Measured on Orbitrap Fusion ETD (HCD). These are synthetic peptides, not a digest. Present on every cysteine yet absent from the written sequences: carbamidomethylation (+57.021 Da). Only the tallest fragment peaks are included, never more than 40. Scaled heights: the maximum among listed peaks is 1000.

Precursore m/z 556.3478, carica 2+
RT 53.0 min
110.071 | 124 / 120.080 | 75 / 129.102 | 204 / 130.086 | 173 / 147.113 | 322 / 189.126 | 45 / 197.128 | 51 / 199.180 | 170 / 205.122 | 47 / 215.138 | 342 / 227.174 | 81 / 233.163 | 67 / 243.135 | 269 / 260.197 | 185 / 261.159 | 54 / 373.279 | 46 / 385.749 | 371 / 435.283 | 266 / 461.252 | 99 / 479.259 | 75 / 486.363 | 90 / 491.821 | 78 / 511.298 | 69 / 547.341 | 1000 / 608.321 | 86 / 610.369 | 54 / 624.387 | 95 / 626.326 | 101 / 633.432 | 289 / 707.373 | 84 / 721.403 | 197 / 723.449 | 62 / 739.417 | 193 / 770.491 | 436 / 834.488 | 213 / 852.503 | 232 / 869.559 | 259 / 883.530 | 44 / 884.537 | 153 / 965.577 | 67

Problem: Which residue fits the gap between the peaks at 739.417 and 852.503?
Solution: The residue matching the gap of 113.086 is leucine or isoleucine (L/I), residue mass 113.084.

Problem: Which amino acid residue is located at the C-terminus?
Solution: K, that is, lysine.

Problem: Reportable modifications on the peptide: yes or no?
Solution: No, nothing to report.

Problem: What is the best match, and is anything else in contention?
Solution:
#1 ELVHFLLLK | 99%

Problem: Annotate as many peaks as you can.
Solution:
110.07	immonium H
120.08	immonium F
129.10	y1-H2O
130.09	y1-NH3
147.11	y1
199.18	internal-LL-CO
215.14	a2
227.17	internal-LL
233.16	internal-FL-CO
243.14	b2
260.20	y2
261.16	internal-FL
373.28	y3
385.75	y6^2
435.28	y7^2
461.25	b4-H2O
479.26	b4
486.36	y4
491.82	y8^2
511.30	internal-HFLL
547.34	precursor-H2O^2
608.32	b5-H2O
626.33	b5
633.43	y5
721.40	b6-H2O
739.42	b6
770.49	y6
834.49	b7-H2O
852.50	b7
869.56	y7
965.58	b8